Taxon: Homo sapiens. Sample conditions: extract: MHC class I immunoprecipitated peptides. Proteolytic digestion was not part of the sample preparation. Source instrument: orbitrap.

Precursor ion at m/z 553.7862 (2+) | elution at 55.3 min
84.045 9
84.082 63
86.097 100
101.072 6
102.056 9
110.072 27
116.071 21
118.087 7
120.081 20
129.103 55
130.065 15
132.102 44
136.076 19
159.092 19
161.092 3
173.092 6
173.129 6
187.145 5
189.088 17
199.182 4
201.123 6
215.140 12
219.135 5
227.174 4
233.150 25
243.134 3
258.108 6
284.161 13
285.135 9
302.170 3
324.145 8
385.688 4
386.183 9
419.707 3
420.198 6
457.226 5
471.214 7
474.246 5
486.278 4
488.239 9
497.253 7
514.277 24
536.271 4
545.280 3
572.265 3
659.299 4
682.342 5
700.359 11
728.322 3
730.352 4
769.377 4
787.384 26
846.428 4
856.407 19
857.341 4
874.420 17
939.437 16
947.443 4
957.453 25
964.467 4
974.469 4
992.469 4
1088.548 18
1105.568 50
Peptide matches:
1) KTFHWSSTL 99%
Elemental formula: C52H75N13O14 | Precursor error: +2.0 ppm | Share of listed intensity explained: 61% | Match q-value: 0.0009 | Protein match: Zinc finger protein 91 (ZNF91, Q05481) | Location: 217-225 | Protein's organism: Homo sapiens | Precursor neutral mass: 1105.558 Da
Ions assigned: y1 at 132.102, y2 at 233.150, y6 at 730.352, b4 at 514.277, b5 at 700.359, b6 at 787.384, b7 at 874.420, b8++ at 488.239, y2-H2O at 215.140, y3-H2O at 302.170, b4-NH3 at 497.253, b5-H2O at 682.342, b6-H2O at 769.377, b6-NH3++ at 385.688, b7-H2O at 856.407, b8-H2O at 957.453, a7 at 846.428, internal ST-CO at 161.092, internal ST at 189.088, internal FH at 285.135, internal HW at 324.145, internal TFH at 386.183, internal FHW at 471.214, internal TFHW at 572.265, imm. K-NH3 at 84.082, imm. L/I at 86.097, imm. H at 110.072, imm. F at 120.081, imm. W at 159.092